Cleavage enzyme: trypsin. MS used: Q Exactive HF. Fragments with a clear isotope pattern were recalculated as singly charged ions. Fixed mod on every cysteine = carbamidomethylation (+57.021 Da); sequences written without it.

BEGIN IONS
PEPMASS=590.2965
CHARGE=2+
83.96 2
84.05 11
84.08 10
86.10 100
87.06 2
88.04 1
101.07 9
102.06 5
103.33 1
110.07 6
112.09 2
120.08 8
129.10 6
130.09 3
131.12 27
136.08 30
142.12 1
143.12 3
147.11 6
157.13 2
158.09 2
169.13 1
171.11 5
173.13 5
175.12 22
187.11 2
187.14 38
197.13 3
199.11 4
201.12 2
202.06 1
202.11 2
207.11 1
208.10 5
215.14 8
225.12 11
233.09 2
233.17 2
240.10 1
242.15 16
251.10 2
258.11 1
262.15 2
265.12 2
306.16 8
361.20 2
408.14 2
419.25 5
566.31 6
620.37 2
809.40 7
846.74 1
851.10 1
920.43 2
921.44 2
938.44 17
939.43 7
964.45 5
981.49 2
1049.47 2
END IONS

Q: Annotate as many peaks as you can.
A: 175.12 is y1 | 306.16 is y2 | 419.25 is y3 | 566.31 is y4 | 809.40 is y6 | 938.44 is y7 | 242.15 is b2 | 158.09 is y1-NH3 | 920.43 is y7-H2O | 1049.47 is y8-NH3 | 225.12 is b2-NH3 | 258.11 is internal-QE | 84.05 is immonium E-H2O | 86.10 is immonium L/I | 87.06 is immonium N | 101.07 is immonium Q | 102.06 is immonium E | 112.09 is immonium R-NH3 | 120.08 is immonium F

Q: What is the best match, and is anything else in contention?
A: LQENEFLMR
Confidence: 99%

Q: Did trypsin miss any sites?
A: The peptide contains none.

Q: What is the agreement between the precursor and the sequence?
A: Using the theoretical m/z of 590.2950, one obtains an error of +2.6 ppm.